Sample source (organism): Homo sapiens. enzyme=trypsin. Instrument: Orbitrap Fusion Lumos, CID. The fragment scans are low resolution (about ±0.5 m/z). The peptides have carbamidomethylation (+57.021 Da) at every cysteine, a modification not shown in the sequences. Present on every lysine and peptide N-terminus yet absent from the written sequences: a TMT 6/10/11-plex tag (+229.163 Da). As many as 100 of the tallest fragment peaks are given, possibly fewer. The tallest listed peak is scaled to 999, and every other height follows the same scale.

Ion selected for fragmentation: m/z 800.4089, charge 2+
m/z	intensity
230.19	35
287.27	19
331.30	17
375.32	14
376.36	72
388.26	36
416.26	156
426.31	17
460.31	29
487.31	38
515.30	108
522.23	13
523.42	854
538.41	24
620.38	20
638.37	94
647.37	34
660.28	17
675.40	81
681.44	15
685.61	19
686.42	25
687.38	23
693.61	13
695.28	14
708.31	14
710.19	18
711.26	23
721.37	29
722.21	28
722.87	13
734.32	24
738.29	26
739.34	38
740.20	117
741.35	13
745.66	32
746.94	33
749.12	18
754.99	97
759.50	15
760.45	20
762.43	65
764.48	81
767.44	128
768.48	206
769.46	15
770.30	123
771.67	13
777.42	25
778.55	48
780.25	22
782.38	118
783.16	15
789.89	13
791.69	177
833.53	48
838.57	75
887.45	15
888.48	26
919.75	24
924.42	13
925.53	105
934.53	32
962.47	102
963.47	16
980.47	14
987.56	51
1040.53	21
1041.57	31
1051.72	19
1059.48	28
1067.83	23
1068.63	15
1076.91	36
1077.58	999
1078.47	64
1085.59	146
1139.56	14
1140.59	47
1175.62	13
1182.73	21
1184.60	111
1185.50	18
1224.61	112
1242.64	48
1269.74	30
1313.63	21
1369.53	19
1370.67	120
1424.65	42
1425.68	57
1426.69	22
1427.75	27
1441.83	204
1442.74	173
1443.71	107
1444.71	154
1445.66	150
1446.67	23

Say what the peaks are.
376.36: y1 +K
523.42: y2 +F
638.37: y3 +D
767.44: y4 +E
838.57: y5 +A
925.53: y6 +S
1085.59: y7 +C
1184.60: y8 +V
1313.63: y9 +E
416.26: b2 +GE
515.30: b3 +V
675.40: b4 +C
762.43: b5 +S
833.53: b6 +A
962.47: b7 +E
1077.58: b8 +D
1224.61: b9 +F
1059.48: b8-H2O
388.26: a2
487.31: a3
647.37: a4
934.53: a7
791.69: precursor-H2O²⁺
963.47: b7 iso1
1078.47: b8 iso1
1185.50: y8 iso1

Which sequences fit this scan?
{"GEVCSAEDFK": "99%"}

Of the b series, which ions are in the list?
b2, b3, b4, b5, b6, b7, b8 and b9.